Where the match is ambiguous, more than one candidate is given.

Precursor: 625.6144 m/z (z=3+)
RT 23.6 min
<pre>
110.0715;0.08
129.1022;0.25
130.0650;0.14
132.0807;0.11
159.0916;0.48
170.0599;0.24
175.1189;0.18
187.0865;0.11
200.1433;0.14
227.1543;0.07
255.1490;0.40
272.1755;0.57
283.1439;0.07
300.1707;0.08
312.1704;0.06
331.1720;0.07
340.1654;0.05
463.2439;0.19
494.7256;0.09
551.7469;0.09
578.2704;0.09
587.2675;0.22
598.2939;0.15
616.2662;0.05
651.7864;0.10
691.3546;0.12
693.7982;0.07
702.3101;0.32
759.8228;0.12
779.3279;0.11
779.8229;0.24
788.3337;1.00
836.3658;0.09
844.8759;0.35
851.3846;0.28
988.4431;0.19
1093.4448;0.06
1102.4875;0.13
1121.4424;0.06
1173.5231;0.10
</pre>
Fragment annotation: y1 (175.12) | y3 (463.24) | y4 (578.27) | y5 (691.35) | y6 (851.38) | y7 (988.44) | y7++ (494.73) | y8 (1102.49) | y8++ (551.75) | y9 (1173.52) | y9++ (587.27) | y10++ (651.79) | y12++ (759.82) | y13++ (788.33) | y14++ (844.88) | b2 (300.17) | b6 (702.31) | y11-NH3++ (693.80) | y13-H2O++ (779.33) | y13-NH3++ (779.82) | y14-NH3++ (836.37) | a2 (272.18) | imm. H (110.07) | imm. W (159.09)
Rank 1: WLGDTEANHC(+57.02)LDC(+57.02)KR (confidence 99%)
Modifications: carbamidomethylation on C10 and carbamidomethylation on C13
Formula: C77H119N25O26S2
Monoisotopic mass: 1873.8200 Da
Precursor error: +0.8 ppm
Explained intensity: 72%
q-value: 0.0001
Source protein: FYVE and coiled-coil domain-containing protein 1 (FYCO1, Q9BQS8)
Position in protein: 1170-1184
Organism: Homo sapiens
Precursor neutral mass: 1873.821 Da
Order taken from the database: D4-T5, C13-K14

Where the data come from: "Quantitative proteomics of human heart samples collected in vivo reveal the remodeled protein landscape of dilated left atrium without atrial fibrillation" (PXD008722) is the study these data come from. Taxonomy: Homo sapiens. Sample conditions: material: right atrium biopsy; clinical group: mitral valve regurgitation; fraction: 7. Cleavage enzyme: trypsin. Note that the data were acquired on Q Exactive with HCD fragmentation.